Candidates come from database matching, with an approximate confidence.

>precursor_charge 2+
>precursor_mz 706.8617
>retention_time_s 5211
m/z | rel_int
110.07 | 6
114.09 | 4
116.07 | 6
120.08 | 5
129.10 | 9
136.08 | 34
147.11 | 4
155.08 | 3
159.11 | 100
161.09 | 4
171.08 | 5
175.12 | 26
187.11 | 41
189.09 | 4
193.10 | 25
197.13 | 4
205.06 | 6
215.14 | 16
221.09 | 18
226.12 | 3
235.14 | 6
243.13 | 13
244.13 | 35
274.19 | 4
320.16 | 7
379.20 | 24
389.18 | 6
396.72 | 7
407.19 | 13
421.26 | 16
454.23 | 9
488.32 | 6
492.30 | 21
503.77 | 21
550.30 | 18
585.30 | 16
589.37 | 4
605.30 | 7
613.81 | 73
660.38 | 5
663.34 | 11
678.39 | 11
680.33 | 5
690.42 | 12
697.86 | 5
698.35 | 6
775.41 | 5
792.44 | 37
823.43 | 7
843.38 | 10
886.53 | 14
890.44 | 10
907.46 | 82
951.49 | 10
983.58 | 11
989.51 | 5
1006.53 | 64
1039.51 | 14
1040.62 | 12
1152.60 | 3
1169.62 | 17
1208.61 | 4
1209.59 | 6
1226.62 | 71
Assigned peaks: y1 (175.12); y2 (274.19); y3 (421.26); y4 (550.30); y5 (678.39); y6 (792.44); y6(2+) (396.72); y7 (907.46); y7(2+) (454.23); y8 (1006.53); y8(2+) (503.77); y9(2+) (585.30); y10 (1226.62); y10(2+) (613.81); y11(2+) (663.34); b2 (187.11); b3 (244.13); b4 (407.19); y5-H2O (660.38); y6-NH3 (775.41); y7-NH3 (890.44); y8-NH3 (989.51); y10-H2O (1208.61); y10-NH3 (1209.59); y10-NH3(2+) (605.30); b3-H2O (226.12); b4-H2O (389.18); a2 (159.11); a4 (379.20); p-H2O(2+) (697.86); p-NH3(2+) (698.35); internal GY-CO (193.10); internal GY (221.09); internal VGY (320.16); F immonium (120.08); Y immonium (136.08)
Match: SVGYVDNKEFVR
Reliability: 99%
Alternatives: none close
Formula: C63H97N17O20; Theoretical neutral mass: 1411.7096 Da; Bonds covered: 11 of 11; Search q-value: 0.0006; Termini: one end was not made by the enzyme

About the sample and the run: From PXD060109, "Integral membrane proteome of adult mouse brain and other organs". Organism of origin: Mus musculus. Sample details: genotype: wild type; material: spleen; extract: integral membrane fraction (carbonate-extracted); time: adult. The digesting enzyme was trypsin.